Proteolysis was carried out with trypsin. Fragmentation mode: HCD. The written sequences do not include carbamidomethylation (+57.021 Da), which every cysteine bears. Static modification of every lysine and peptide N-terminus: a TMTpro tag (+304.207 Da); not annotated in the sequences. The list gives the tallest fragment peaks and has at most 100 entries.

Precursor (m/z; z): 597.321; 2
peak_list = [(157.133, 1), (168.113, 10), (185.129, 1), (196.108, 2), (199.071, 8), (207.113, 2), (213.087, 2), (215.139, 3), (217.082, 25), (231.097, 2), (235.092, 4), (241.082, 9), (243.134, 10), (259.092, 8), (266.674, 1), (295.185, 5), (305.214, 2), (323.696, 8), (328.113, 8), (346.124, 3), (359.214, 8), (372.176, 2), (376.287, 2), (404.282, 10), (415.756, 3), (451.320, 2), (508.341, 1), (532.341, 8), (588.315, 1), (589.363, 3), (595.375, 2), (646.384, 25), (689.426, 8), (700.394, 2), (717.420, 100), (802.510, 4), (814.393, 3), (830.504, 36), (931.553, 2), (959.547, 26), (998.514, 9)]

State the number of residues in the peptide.
Peptide length = 9 residues.

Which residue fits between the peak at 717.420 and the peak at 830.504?
A residue mass of 113.084, that of leucine or isoleucine (L/I), matches the observed gap of 113.084.

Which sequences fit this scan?
VQGGALEES (99%)

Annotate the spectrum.
157.133 internal-AL-CO
185.129 internal-AL
215.139 internal-LE-CO
217.082 y2-H2O
231.097 internal-EE-CO
235.092 y2
241.082 internal-EE-H2O
243.134 internal-LE
259.092 internal-EE
305.214 tag ion
346.124 y3-H2O
372.176 internal-LEE
376.287 a1
404.282 b1
532.341 b2
588.315 prec-H2O^2
589.363 b3
646.384 b4
689.426 a5
700.394 b5-NH3
717.420 b5
802.510 a6
830.504 b6
931.553 a7
959.547 b7

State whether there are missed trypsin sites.
The peptide contains none.

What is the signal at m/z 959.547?
m/z 959.547, ion b7, the first 7 residues (VQGGALE), charge 1+.